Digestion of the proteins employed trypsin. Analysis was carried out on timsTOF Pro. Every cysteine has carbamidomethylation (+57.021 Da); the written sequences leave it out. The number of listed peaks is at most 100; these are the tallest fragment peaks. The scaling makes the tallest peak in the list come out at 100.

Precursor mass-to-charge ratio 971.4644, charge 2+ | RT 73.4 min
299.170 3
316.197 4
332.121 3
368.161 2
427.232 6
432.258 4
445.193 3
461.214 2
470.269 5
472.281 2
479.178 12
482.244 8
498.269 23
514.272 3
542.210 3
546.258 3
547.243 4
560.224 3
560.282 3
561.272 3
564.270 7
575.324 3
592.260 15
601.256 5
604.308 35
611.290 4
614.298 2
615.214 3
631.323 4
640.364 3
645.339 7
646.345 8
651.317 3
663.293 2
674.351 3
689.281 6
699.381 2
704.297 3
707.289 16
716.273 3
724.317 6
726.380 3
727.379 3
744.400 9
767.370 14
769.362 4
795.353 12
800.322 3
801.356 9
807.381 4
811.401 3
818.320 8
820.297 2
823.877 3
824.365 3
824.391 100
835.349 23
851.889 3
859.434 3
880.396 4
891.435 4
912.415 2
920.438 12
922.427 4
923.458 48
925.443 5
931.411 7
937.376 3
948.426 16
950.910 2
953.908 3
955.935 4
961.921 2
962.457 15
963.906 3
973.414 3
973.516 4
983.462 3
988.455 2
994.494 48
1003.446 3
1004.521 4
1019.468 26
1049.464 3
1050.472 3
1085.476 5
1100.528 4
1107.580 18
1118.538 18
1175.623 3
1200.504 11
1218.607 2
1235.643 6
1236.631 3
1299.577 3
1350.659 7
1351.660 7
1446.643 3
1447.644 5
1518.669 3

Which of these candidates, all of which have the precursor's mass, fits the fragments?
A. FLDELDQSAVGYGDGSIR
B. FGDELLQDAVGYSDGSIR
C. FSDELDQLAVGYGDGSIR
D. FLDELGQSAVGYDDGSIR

Answer: C
The b and y ions that match come to 9 for A, 1 for B, 16 for C and 1 for D.

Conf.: near certain, 99%
Ions assigned: 332.121 is b3-H2O+; 432.258 is y4+; 445.193 is SDEL internal; 479.178 is b4+; 564.270 is a5+; 592.260 is b5+; 604.308 is y6+; 689.281 is b6-H2O+; 707.289 is b6+; 767.370 is y7+; 818.320 is b7-NH3+; 824.391 is y8+; 835.349 is b7+; 920.438 is a8+; 923.458 is y9+; 931.411 is b8-NH3+; 948.426 is b8+; 962.457 is p-H2O++; 994.494 is y10+; 1019.468 is b9+; 1100.528 is b10-H2O+; 1107.580 is y11+; 1118.538 is b10+; 1218.607 is y12-NH3+; 1235.643 is y12+; 1350.659 is y13+; 1351.660 is y13+ 13C